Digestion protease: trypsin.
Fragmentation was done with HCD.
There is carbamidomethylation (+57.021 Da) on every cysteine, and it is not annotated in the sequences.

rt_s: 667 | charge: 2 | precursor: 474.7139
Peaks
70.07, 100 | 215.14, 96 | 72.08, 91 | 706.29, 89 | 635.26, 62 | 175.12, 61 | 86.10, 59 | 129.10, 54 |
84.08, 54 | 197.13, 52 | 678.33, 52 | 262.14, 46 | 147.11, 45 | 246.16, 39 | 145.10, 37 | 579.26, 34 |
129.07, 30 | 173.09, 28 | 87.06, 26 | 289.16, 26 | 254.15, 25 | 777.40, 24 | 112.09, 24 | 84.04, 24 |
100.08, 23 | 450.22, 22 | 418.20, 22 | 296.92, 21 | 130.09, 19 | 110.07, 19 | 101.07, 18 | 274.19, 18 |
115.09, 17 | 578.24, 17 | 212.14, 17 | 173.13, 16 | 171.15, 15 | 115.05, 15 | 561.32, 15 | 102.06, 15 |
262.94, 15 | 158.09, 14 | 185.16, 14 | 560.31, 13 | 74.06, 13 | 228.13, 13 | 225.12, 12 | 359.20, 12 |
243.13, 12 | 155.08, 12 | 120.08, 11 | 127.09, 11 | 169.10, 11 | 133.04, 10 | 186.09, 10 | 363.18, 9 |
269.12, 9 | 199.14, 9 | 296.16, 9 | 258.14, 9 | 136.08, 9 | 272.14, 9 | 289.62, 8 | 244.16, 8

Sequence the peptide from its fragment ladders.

Precursor m/z 474.7139, charge 2+, neutral mass 947.413 Da.

The y-ion series, read from the C-terminus, with a start of 19.018 (water plus a proton):
y1 175.12: +156.10 = R
y2 289.16: +114.04 = N
y3 418.20: +129.04 = E
y4 578.24: +160.04 = C(+57.02)
y5 635.26: +57.02 = G
y6 706.29: +71.03 = A
From the final y ion to the full peptide (MH+): 242.13 = a gap that could be E + L/I, or K + N

So far the sequence reads [gap 242.13]AGCENR, with masses in place of the unread parts.

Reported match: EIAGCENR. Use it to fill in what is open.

242.13 = EI (calculated 242.127)
The whole peptide comes to 947.413 Da, against 947.413 measured.

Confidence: 99%
Fragment matches: [(215.14, "a2"), (706.29, "y6"), (635.26, "y5"), (175.12, "y1"), (86.10, "immonium L/I"), (87.06, "immonium N"), (289.16, "y2"), (112.09, "immonium R-NH3"), (84.04, "immonium E-H2O"), (418.20, "y3"), (578.24, "y4"), (102.06, "a1"), (158.09, "y1-NH3"), (225.12, "b2-H2O"), (243.13, "b2"), (133.04, "immonium C(cam)"), (296.16, "b3-H2O"), (272.14, "y2-NH3"), (289.62, "y4(2+)")]